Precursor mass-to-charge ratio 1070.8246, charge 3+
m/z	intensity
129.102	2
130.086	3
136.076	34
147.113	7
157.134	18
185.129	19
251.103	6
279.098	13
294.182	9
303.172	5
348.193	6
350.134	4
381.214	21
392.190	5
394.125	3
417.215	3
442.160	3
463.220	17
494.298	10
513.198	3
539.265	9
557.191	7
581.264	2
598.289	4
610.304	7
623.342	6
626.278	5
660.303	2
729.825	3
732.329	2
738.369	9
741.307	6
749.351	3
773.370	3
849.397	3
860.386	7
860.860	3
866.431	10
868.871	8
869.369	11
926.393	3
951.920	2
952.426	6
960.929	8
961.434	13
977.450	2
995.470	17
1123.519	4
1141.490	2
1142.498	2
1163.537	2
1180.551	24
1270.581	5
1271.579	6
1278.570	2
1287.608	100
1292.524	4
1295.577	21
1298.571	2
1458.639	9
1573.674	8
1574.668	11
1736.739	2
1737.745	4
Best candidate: FEDDSKGVRVRALYDYDGQEQDELSFK via the M+1 peak [0.85]
Modifications: none
Elemental formula: C140H209N37O50
Calculated mass: 3208.4949 Da
Intensity explained: 66%
From protein: Protein kinase C and casein kinase substrate in neurons protein 1 (PACSIN1, Q9BY11)
Taxon: Homo sapiens
Stretches of unproven order: F1-R11, A12-L13
Peak labels:
* 129.102 = y1-H2O
* 130.086 = y1-NH3
* 136.076 = imm. Y
* 147.113 = y1
* 157.134 = int. AL-CO
* 185.129 = int. AL
* 251.103 = int. YD-CO
* 279.098 = int. YD
* 294.182 = y2
* 303.172 = y5-H2O^2
* 348.193 = int. ALY
* 381.214 = y3
* 394.125 = int. DYD
* 442.160 = int. YDY
* 463.220 = int. ALYD
* 494.298 = y4
* 557.191 = int. YDYD
* 623.342 = y5
* 729.825 = y12^2
* 738.369 = y6
* 849.397 = y7-NH3
* 860.386 = b8-H2O
* 866.431 = y7
* 868.871 = y14^2
* 869.369 = y14^2 isotope
* 951.920 = y16-H2O^2
* 952.426 = y16-NH3^2
* 960.929 = y16^2
* 961.434 = y16^2 isotope
* 995.470 = y8
* 1123.519 = y9
* 1180.551 = y10
* 1295.577 = y11
* 1458.639 = y12
* 1573.674 = y13
* 1574.668 = y13 isotope
* 1736.739 = y14
* 1737.745 = y14 isotope

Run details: Material from Homo sapiens was analysed. For these spectra the fragmentation method was HCD.